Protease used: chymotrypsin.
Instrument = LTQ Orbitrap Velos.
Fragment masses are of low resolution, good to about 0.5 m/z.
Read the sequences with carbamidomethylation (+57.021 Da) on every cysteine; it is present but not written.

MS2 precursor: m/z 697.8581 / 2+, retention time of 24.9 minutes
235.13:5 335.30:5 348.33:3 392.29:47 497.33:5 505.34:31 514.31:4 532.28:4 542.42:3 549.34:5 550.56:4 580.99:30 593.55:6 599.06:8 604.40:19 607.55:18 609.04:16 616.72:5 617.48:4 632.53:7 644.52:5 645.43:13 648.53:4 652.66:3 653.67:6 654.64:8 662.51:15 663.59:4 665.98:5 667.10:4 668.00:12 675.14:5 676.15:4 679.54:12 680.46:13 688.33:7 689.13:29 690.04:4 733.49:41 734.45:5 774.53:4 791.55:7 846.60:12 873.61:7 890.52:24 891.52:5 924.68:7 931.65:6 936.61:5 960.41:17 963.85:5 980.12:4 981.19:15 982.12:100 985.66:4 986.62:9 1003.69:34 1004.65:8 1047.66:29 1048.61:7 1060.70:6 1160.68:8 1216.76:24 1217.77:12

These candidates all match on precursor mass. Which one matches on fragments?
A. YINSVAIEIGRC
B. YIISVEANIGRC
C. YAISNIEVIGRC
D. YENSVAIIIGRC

C: YAISNIEVIGRC. b and y ions matched: 11 for A, 10 for B, 21 for C and 10 for D.

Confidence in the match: firm, 99%
Interpreted peaks: 335.30 y2, 392.29 y3, 505.34 y4, 604.40 y5, 733.49 y6, 846.60 y7, 1047.66 y9, 1160.68 y10, 580.99 y10^2, 235.13 b2, 348.33 b3, 549.34 b5, 662.51 b6, 791.55 b7, 890.52 b8, 1003.69 b9, 1060.70 b10, 1216.76 b11, 609.04 b11^2, 607.55 y11-18^2, 532.28 b5-17, 644.52 b6-18, 645.43 b6-17, 774.53 b7-17, 873.61 b8-17, 985.66 b9-18, 986.62 b9-17, 689.13 prec-18^2, 663.59 b6 13C, 734.45 y6 13C, 891.52 b8 13C, 1004.65 b9 13C, 1048.61 y9 13C, 1217.77 b11 13C